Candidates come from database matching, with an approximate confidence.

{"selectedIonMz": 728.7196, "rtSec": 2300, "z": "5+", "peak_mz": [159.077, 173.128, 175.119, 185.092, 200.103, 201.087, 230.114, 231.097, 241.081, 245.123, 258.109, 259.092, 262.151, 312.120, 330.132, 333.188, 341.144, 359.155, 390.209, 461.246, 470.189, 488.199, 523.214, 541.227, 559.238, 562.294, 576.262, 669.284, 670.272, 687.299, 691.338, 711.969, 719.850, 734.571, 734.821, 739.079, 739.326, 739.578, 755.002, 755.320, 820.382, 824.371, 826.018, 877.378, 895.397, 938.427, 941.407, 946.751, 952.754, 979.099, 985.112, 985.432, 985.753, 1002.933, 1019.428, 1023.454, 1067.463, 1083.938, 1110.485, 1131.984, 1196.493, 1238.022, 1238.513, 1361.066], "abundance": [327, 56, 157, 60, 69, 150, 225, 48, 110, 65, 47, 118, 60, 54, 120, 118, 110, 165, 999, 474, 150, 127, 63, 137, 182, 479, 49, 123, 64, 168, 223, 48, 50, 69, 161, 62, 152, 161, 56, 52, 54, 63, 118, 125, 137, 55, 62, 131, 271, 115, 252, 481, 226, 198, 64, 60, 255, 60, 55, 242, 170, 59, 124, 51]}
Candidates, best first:
  TGAEEAQPPEGQGEREHSRQEEEEEEETAGASR: 99%
Mods: none; Chemical formula: C143H223N47O65; Calculated monoisotopic mass: 3638.5589 Da; Precursor mass error: +0.7 ppm; Share of listed intensity explained: 61%; Protein: Chromogranin-A (CHGA, Q9XS63); Protein's organism: Equus caballus
Peak annotations:
y1 +R: 175.119
y2 +S: 262.151
y3 +A: 333.188
y4 +G: 390.209
y5 +A: 461.246
y6 +T: 562.294
y7 +E: 691.338
y8 +E: 820.382
y23^3: 877.378
y25^3 +PE: 952.754
b2 +TG: 159.077
b3 +A: 230.114
b4 +E: 359.155
b5 +E: 488.199
b6 +A: 559.238
b7 +Q: 687.299
b11: 1067.463
y2-NH3: 245.123
b4-H2O: 341.144
b5-H2O: 470.189
b6-H2O: 541.227
b7-H2O: 669.284
b7-NH3: 670.272
AQ internal: 200.103
AE internal: 201.087
ET internal: 231.097
EE-H2O internal: 241.081
QE internal: 258.109
EE internal: 259.092
AEE-H2O internal: 312.120
AEE internal: 330.132

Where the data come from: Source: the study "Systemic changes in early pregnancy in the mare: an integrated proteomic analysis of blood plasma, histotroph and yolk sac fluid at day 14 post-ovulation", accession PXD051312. Derived from Equus caballus. The study examines systemic proteome changes in early equine pregnancy by comparing blood plasma from pregnant and non-pregnant Thoroughbred mares at day 14 after ovulation. Plasma results were aligned with proteomes of uterine fluid (histotroph) and conceptus yolk sac fluid from 14-day pregnant mares. The proteins underwent trypsin digestion. Ions fragmented via HCD.